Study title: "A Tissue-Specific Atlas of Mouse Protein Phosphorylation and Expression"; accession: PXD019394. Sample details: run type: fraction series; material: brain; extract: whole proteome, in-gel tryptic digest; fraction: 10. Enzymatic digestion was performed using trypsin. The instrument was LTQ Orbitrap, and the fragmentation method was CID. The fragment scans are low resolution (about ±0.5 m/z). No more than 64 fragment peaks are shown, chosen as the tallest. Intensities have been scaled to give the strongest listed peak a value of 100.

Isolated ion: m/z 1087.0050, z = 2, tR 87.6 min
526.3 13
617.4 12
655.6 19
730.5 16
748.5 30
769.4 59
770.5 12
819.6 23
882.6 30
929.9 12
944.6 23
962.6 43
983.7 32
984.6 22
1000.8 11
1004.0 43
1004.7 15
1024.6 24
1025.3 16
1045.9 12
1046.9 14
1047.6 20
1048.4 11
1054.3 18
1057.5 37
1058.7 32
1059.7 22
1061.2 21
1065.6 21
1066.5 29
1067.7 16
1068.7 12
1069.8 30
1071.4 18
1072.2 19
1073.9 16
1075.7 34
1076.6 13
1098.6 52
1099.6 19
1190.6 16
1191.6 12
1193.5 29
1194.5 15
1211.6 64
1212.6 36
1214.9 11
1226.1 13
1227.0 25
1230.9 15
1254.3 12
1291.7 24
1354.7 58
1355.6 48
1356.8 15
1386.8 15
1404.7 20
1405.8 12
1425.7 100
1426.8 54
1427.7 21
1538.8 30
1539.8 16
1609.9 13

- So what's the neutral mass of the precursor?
  From (m/z − 1.00728) × 2 we get 2171.995 Da.

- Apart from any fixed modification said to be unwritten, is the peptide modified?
  Yes, modified as follows: methylation on E9.

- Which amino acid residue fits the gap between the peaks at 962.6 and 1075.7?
  With a residue mass of 113.1, leucine or isoleucine (L/I) matches the gap of 113.1.

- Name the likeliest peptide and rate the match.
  {"TAFDEAIAE[Methyl]LDTLNEESYK": "good, 90%"}

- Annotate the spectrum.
  * 526.3 = y4
* 655.6 = y5
* 769.4 = y6
* 882.6 = y7
* 983.7 = y8
* 1098.6 = y9
* 1211.6 = y10
* 1354.7 = y11
* 1425.7 = y12
* 1538.8 = y13
* 1609.9 = y14
* 748.5 = b7
* 819.6 = b8
* 962.6 = b9
* 1075.7 = b10
* 1190.6 = b11
* 1291.7 = b12
* 1404.7 = b13
* 617.4 = b6-H2O
* 730.5 = b7-H2O
* 944.6 = b9-H2O
* 1057.5 = b10-H2O
* 1386.8 = b13-H2O
* 770.5 = y6 iso1
* 984.6 = y8 iso1
* 1076.6 = b10 iso1
* 1099.6 = y9 iso1
* 1191.6 = b11 iso1
* 1212.6 = y10 iso1
* 1355.6 = y11 iso1
* 1405.8 = b13 iso1
* 1426.8 = y12 iso1
* 1539.8 = y13 iso1

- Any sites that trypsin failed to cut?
  There are none.